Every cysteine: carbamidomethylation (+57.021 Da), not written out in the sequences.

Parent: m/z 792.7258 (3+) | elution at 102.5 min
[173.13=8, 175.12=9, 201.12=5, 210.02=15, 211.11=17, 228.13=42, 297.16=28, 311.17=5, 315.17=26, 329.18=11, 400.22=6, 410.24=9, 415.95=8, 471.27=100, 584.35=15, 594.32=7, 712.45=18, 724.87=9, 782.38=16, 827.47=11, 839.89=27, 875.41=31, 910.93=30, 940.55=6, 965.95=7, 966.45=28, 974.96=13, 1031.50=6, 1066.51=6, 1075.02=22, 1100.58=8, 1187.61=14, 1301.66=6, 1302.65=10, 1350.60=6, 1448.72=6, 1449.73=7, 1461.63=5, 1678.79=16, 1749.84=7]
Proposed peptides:
1. VQSIQAAN(+0.98)DFNSCLDKIPAQR	99%
Modified residues: deamidation on N8
Cleavages seen: 17 of 20
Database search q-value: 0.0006
Annotation:
SI-CO internal	173.13
y1+	175.12
SI internal	201.12
b2-NH3+	211.11
b2+	228.13
b3-H2O+	297.16
QSI-H2O internal	311.17
b3+	315.17
QSI internal	329.18
SIQA internal	400.22
b4-H2O+	410.24
y4+	471.27
y5+	584.35
y10++	594.32
y6+	712.45
y12++	724.87
y13++	782.38
y7+	827.47
y14++	839.89
y15++	875.41
y16++	910.93
y8+	940.55
y17-H2O++	965.95
y17-NH3++	966.45
y17++	974.96
y18++	1031.50
y19-NH3++	1066.51
y19++	1075.02
y9+	1100.58
y10+	1187.61
y11+	1301.66
y12+	1448.72
y14+	1678.79

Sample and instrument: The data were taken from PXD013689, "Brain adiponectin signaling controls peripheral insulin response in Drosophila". The sample analysed here came from Drosophila melanogaster. Anti-Myc µMACS immunoprecipitation from whole larval lysate, SDS elution, trypsin digestion, nanoLC-MS/MS on EASY-nLC 1000 with Q Exactive Plus; Mascot/Proline identification, spectral-count quantification with an edgeR negative-binomial test. Sample details: material: whole larvae lysate; extract: anti-Myc immunoprecipitation. Cleavage enzyme: trypsin.